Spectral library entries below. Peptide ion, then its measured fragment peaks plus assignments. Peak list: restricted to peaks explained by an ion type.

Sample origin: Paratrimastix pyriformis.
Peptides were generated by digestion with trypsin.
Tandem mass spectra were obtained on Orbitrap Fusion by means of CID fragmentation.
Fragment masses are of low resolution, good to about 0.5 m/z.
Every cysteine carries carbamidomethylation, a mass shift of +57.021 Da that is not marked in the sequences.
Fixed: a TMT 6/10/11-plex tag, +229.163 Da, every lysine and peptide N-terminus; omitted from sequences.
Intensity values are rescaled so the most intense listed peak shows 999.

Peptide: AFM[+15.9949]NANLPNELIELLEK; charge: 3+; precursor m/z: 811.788
376.28	272	y1
377.19	52	y1 isotope
487.31	91	y2-H2O or y6(2+)
505.27	705	y2
506.27	162	y2 isotope
618.40	294	y3
619.43	74	y3 isotope
674.55	118	b10(2+)
714.01	118	y10(2+)
731.18	324	b11(2+)
780.36	40	b5
787.84	282	b12(2+)
851.82	202	b13(2+)
860.54	120	y5
861.68	39	y5 isotope
894.34	64	b6
908.86	999	b14(2+)
965.36	875	b15(2+)
973.70	30	y6
1007.57	225	b7
1029.49	89	b16(2+)
Match confidence: 0.99

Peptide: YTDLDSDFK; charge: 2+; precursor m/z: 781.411
376.34	585	y1
393.26	96	b1
523.36	999	y2
585.38	173	y8(2+)
609.29	744	b3
722.42	109	b4
725.42	649	y4
772.37	705	precursor-H2O(2+)
837.54	708	b5
840.38	98	y5
953.64	539	y6
1039.66	994	b7
1068.59	74	y7
1169.66	227	y8
1186.78	531	b8
Match confidence: 0.99

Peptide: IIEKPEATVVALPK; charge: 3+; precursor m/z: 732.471
343.33	40	b1
376.31	84	y1
472.05	119	b4(2+)
473.32	653	y2
474.43	177	y2 isotope
585.08	277	b6(2+)
586.37	184	y3
620.30	48	b7(2+)
657.37	273	y4
658.42	81	y4 isotope
661.97	51	b8-H2O(2+)
670.71	158	b8(2+)
711.43	246	b9-H2O(2+)
720.70	406	b9(2+)
756.48	137	y5
757.58	59	y5 isotope
770.23	502	b10(2+)
805.85	999	y11(2+) or b11(2+)
862.42	549	b12(2+)
927.05	44	y13(2+)
1021.65	139	b5-H2O
1027.70	57	y8
1028.76	42	y8 isotope
Match confidence: 0.99

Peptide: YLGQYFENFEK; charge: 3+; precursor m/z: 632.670
376.32	269	y1
377.27	51	y1 isotope
383.91	68	y4(2+)
393.25	19	b1
427.97	57	b5(2+)
448.37	25	y5(2+)
487.27	51	y2-H2O
501.50	186	b6(2+)
505.34	570	y2
521.93	41	y6(2+)
563.37	17	b3
566.01	167	b7(2+)
622.92	86	b8(2+)
652.32	112	y3
653.43	43	y3 isotope
691.39	112	b4
692.46	40	b4 isotope
696.66	999	b9(2+)
761.15	127	b10(2+)
766.49	74	y4
767.44	35	y4 isotope
854.46	170	b5
878.45	68	y5-NH3
879.48	33	y5-NH3 isotope
1001.51	68	b6
1244.70	21	b8
Match confidence: 0.99

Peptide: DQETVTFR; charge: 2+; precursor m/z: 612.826
175.13	76	y1
305.23	179	y2-NH3
322.22	87	y2
345.20	629	b1
406.23	223	y3-NH3
423.28	111	y3
473.24	176	b2
522.27	73	y4
574.26	158	a3
602.27	682	b3
603.90	999	precursor-H2O(2+)
605.34	71	y5-H2O
623.46	624	y5
685.27	139	b4-H2O
703.32	437	b4
752.48	152	y6
774.42	117	a5
784.43	175	b5-H2O
802.48	679	b5
863.42	114	y7-NH3
880.59	875	y7
885.56	354	b6-H2O
903.48	599	b6
1022.52	65	a7
1032.61	261	b7-H2O
1050.67	287	b7
Match confidence: 0.99